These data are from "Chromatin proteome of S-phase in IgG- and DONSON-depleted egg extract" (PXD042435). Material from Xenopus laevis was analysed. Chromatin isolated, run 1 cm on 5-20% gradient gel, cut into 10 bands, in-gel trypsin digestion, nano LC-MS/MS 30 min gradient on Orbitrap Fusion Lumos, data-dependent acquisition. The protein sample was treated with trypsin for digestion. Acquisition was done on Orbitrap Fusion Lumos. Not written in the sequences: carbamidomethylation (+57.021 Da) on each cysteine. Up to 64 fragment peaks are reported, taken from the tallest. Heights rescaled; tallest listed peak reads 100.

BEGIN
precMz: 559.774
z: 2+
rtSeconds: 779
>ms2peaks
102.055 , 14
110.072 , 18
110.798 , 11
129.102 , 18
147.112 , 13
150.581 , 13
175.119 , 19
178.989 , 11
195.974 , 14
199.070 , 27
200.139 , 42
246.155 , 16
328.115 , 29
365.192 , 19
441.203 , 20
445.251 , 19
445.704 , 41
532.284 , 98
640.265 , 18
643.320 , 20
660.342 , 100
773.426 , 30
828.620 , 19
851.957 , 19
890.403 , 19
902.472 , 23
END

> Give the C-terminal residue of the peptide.
R (arginine).

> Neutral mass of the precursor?
That works out to 1117.533 Da: (m/z − 1.00728) × 2.

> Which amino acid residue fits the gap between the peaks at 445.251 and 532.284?
The match is serine (S): gap 87.033, residue mass 87.032.

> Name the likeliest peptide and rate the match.
ESELQSAQAR
Probability correct: 0.99

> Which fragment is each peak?
175.119 [y1], 246.155 [y2], 445.251 [y4], 532.284 [y5], 660.342 [y6], 773.426 [y7], 902.472 [y8], 643.320 [y6-NH3], 199.070 [b2-H2O], 328.115 [b3-H2O], 102.055 [a1]

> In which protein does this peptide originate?
Lamin B1 L homeolog (lmnb1.L, Q8AVZ3), residues 125 to 134 (other genes whose proteins hold it: 1).

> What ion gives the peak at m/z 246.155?
Assignment for m/z 246.155: y2, i.e. the last 2 residues (AR), charge 1+.